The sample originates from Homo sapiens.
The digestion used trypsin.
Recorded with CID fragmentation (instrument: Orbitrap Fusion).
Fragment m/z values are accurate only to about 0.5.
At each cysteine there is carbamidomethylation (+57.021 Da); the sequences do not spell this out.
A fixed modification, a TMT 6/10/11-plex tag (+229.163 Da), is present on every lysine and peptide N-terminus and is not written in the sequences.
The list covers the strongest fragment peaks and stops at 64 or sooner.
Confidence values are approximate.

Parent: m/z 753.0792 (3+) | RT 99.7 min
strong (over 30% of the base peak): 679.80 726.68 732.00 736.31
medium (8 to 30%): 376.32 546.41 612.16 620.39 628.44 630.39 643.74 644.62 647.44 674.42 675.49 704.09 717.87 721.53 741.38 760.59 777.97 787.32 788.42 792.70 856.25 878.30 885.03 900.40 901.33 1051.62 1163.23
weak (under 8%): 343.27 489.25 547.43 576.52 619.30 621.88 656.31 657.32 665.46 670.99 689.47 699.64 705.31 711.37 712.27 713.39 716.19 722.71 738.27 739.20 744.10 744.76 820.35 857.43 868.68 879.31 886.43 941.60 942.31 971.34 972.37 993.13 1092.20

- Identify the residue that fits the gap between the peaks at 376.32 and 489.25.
  With a residue mass of 113.08, leucine or isoleucine (L/I) matches the gap of 112.93.

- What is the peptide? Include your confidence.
  1. NCDLM[Oxidation]VGNHALIQGLK	0.99

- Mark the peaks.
  376.32 is y1; 489.25 is y2; 546.41 is y3; 547.43 is y3 13C; 612.16 is y9++; 619.30 is b3; 643.74 is b9++; 656.31 is y4-H2O; 657.32 is y4-NH3; 674.42 is y4; 675.49 is y4 13C; 679.80 is b10++; 726.68 is b11-H2O++; 732.00 is b4; 736.31 is b11++; 787.32 is y5; 788.42 is y5 13C; 792.70 is b12++; 856.25 is b13++; 885.03 is b14++; 900.40 is y6; 901.33 is y6 13C; 941.60 is b15++

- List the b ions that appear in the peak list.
  b3, b4, b9, b10, b11, b12, b13, b14 and b15.

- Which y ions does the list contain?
  y1, y2, y3, y4, y5, y6 and y9.

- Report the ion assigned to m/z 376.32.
  The peak at m/z 376.32 is the ion y1, which here means the last residue (K), charge 1+.

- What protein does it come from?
  2-hydroxyacylsphingosine 1-beta-galactosyltransferase (UGT8, Q16880), residues 113 to 128.